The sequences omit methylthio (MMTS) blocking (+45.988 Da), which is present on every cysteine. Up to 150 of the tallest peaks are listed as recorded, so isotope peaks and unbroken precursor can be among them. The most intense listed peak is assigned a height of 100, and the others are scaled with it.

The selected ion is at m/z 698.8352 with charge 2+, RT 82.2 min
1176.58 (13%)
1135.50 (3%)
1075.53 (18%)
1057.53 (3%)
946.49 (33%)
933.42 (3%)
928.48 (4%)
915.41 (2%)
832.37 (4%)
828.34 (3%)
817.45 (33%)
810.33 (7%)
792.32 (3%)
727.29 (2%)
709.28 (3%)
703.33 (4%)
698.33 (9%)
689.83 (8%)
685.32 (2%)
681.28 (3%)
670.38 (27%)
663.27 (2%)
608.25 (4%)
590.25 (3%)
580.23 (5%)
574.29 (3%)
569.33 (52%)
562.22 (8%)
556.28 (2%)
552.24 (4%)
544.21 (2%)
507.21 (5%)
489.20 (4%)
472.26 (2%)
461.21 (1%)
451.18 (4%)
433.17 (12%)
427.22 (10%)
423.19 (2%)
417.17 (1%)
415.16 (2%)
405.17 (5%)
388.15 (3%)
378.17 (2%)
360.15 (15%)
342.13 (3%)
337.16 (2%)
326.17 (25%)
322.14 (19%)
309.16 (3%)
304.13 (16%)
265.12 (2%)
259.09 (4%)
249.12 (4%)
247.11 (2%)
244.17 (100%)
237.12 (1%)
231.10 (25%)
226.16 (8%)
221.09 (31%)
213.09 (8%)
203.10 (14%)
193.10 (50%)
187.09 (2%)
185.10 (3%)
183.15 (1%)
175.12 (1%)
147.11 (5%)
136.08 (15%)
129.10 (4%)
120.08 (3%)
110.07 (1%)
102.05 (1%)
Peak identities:
| m/z | ion |
|---|---|
| 147.11 | y1 |
| 244.17 | y2 |
| 569.33 | y5 |
| 670.38 | y6 |
| 817.45 | y7 |
| 946.49 | y8 |
| 1075.53 | y9 |
| 1176.58 | y10 |
| 221.09 | b2 |
| 322.14 | b3 |
| 451.18 | b4 |
| 727.29 | b6 |
| 828.34 | b7 |
| 226.16 | y2-H2O |
| 928.48 | y8-H2O |
| 1057.53 | y9-H2O |
| 304.13 | b3-H2O |
| 433.17 | b4-H2O |
| 562.22 | b5-H2O |
| 709.28 | b6-H2O |
| 810.33 | b7-H2O |
| 1135.50 | b10-H2O |
| 193.10 | a2 |
| 423.19 | a4 |
| 689.83 | precursor-H2O(2+) |
| 203.10 | internal TE-CO |
| 213.09 | internal DP |
| 231.10 | internal TE |
| 237.12 | internal YT-CO |
| 247.11 | internal YT-H2O |
| 249.12 | internal FT |
| 259.09 | internal EE |
| 265.12 | internal YT |
| 326.17 | internal PID |
| 378.17 | internal EFT |
| 427.22 | internal TPID |
| 507.21 | internal TEEF |
| 120.08 | immonium F |
| 136.08 | immonium Y |
Likeliest peptide: GYTEEFTPIDPK (very high)
Mods: none
Chemical formula: C64H93N13O22
Intensity explained: 84%
Bonds covered: 8 of 11
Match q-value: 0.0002
Source protein: Transthyretin-like family protein (HPBE_LOCUS4367, A0A183FDM9)
Taxon: Heligmosomoides polygyrus
Precursor neutral mass: 1395.656 Da
Order taken from the database: G1-Y2, P8-D10

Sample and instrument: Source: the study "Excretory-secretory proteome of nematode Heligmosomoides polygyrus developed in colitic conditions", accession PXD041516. Organism of origin: Heligmosomoides polygyrus bakeri. Experimental condition: material: excretory-secretory products; time: L4 stage (6 days post infection). Proteins were digested with trypsin. Data acquired on LTQ Orbitrap Elite.